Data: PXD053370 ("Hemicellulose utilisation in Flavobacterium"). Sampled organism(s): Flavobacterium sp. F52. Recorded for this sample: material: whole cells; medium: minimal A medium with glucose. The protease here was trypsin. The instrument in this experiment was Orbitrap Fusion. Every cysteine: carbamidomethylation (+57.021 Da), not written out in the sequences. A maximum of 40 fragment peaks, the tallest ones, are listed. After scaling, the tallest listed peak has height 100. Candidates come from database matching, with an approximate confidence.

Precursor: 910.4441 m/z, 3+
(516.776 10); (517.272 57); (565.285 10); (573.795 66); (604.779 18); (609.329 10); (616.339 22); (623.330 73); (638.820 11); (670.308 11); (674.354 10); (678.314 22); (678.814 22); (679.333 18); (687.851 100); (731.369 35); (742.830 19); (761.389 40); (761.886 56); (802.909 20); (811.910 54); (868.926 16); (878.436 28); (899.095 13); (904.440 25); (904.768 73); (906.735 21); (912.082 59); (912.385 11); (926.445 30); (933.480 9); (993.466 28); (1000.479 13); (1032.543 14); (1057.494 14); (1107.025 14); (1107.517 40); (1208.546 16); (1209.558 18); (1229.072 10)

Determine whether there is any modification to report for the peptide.
No reportable modification.

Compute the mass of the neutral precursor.
First m/z − 1.00728, then × 3: 2728.310 Da.

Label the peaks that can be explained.
517.272 -> y4 | 616.339 -> y5 | 731.369 -> y6 | 878.436 -> y7 | 993.466 -> y8 | 1107.517 -> y9 | 1208.546 -> y10 | 604.779 -> y10^2 | 678.314 -> y11^2 | 742.830 -> y12^2 | 933.480 -> b10 | 1032.543 -> b11 | 516.776 -> b11^2 | 573.795 -> b12^2 | 623.330 -> b13^2 | 687.851 -> b14^2 | 761.389 -> b15^2 | 811.910 -> b16^2 | 868.926 -> b17^2 | 926.445 -> b18^2 | 1057.494 -> b20^2 | 1107.025 -> b21^2 | 565.285 -> b12-NH3^2 | 679.333 -> b14-NH3^2 | 802.909 -> b16-H2O^2 | 904.440 -> parent-H2O^3 | 904.768 -> parent-NH3^3 | 678.814 -> y11^2 13C | 761.886 -> b15^2 13C | 1209.558 -> y10 13C

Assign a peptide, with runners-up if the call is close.
VPVVGGHSEAVNVEFTNDFDVNEVR
ID confidence: 99%

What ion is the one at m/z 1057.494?
The ion b20^2 accounts for m/z 1057.494: the first 20 residues (VPVVGGHSEAVNVEFTNDFD), charge 2+.

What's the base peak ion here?
m/z 687.851: b14^2, the first 14 residues (VPVVGGHSEAVNVE), charge 2+.

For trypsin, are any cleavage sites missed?
Zero.

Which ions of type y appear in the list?
y4, y5, y6, y7, y8, y9, y10, y11 and y12.